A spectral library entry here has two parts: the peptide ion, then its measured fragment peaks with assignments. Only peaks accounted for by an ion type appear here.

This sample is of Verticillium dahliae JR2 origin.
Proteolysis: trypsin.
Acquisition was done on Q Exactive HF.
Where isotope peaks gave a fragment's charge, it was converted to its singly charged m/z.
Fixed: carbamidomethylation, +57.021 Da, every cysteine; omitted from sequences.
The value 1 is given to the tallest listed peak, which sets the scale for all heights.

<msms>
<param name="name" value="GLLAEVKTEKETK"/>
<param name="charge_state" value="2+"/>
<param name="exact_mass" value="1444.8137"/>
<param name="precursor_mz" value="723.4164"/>
<ms2>
<ion peak_mz="129.10" rel_int="1.000" label="y1-H2O+"/>
<ion peak_mz="130.09" rel_int="0.174" label="y1-NH3+"/>
<ion peak_mz="143.12" rel_int="0.714" label="a2+"/>
<ion peak_mz="147.11" rel_int="0.484" label="y1+"/>
<ion peak_mz="171.11" rel_int="0.607" label="b2+"/>
<ion peak_mz="248.16" rel_int="0.871" label="y2+"/>
<ion peak_mz="284.20" rel_int="0.559" label="b3+"/>
<ion peak_mz="355.23" rel_int="0.156" label="b4+"/>
<ion peak_mz="735.39" rel_int="0.207" label="y6+"/>
<ion peak_mz="863.48" rel_int="0.225" label="y7+"/>
</ms2>
</msms>
Conf.: 99%

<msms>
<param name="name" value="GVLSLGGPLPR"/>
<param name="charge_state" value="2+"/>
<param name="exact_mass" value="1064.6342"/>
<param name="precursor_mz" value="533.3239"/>
<ms2>
<ion peak_mz="86.10" rel_int="1.000" label="imm. L/I"/>
<ion peak_mz="129.10" rel_int="0.560" label="a2+"/>
<ion peak_mz="157.10" rel_int="0.269" label="b2+"/>
<ion peak_mz="173.13" rel_int="0.169" label="internal LS-CO"/>
<ion peak_mz="175.12" rel_int="0.052" label="y1+"/>
<ion peak_mz="183.11" rel_int="0.022" label="internal LS-H2O"/>
<ion peak_mz="201.12" rel_int="0.200" label="internal LS"/>
<ion peak_mz="212.10" rel_int="0.024" label="internal GGP"/>
<ion peak_mz="240.13" rel_int="0.019" label="internal SLG-H2O"/>
<ion peak_mz="255.14" rel_int="0.115" label="y2-NH3+"/>
<ion peak_mz="258.14" rel_int="0.026" label="internal SLG"/>
<ion peak_mz="270.18" rel_int="0.143" label="b3+"/>
<ion peak_mz="272.17" rel_int="0.115" label="y2+"/>
<ion peak_mz="329.22" rel_int="0.028" label="a4+"/>
<ion peak_mz="339.20" rel_int="0.208" label="b4-H2O+"/>
<ion peak_mz="357.21" rel_int="0.086" label="b4+"/>
<ion peak_mz="452.28" rel_int="0.021" label="b5-H2O+"/>
<ion peak_mz="482.31" rel_int="0.114" label="y4+"/>
<ion peak_mz="539.33" rel_int="0.240" label="y5+"/>
<ion peak_mz="596.35" rel_int="0.996" label="y6+"/>
<ion peak_mz="709.43" rel_int="0.336" label="y7+"/>
<ion peak_mz="778.46" rel_int="0.027" label="y8-H2O+"/>
<ion peak_mz="796.47" rel_int="0.590" label="y8+"/>
<ion peak_mz="909.56" rel_int="0.107" label="y9+"/>
</ms2>
</msms>
Conf.: 99%

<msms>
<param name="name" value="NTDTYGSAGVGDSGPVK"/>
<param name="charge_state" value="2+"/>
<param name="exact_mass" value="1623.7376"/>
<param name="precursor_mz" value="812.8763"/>
<ms2>
<ion peak_mz="136.08" rel_int="0.227" label="imm. Y"/>
<ion peak_mz="147.11" rel_int="0.062" label="y1+"/>
<ion peak_mz="188.10" rel_int="0.213" label="a2+"/>
<ion peak_mz="198.09" rel_int="0.066" label="b2-H2O+"/>
<ion peak_mz="199.07" rel_int="0.088" label="b2-NH3+"/>
<ion peak_mz="216.10" rel_int="0.624" label="b2+"/>
<ion peak_mz="217.08" rel_int="0.208" label="internal TD"/>
<ion peak_mz="313.11" rel_int="0.060" label="b3-H2O+"/>
<ion peak_mz="318.13" rel_int="0.065" label="internal TDT"/>
<ion peak_mz="343.23" rel_int="0.122" label="y3+"/>
<ion peak_mz="400.26" rel_int="0.211" label="y4+"/>
<ion peak_mz="414.16" rel_int="0.103" label="b4-H2O+"/>
<ion peak_mz="415.15" rel_int="0.061" label="b4-NH3+"/>
<ion peak_mz="432.17" rel_int="0.239" label="b4+"/>
<ion peak_mz="487.29" rel_int="0.545" label="y5+"/>
<ion peak_mz="659.34" rel_int="0.534" label="y7+"/>
<ion peak_mz="815.43" rel_int="0.467" label="y9+"/>
<ion peak_mz="886.45" rel_int="0.311" label="y10+"/>
<ion peak_mz="973.49" rel_int="0.304" label="y11+"/>
<ion peak_mz="1030.51" rel_int="1.000" label="y12+"/>
<ion peak_mz="1193.57" rel_int="0.417" label="y13+"/>
</ms2>
</msms>
Conf.: 99%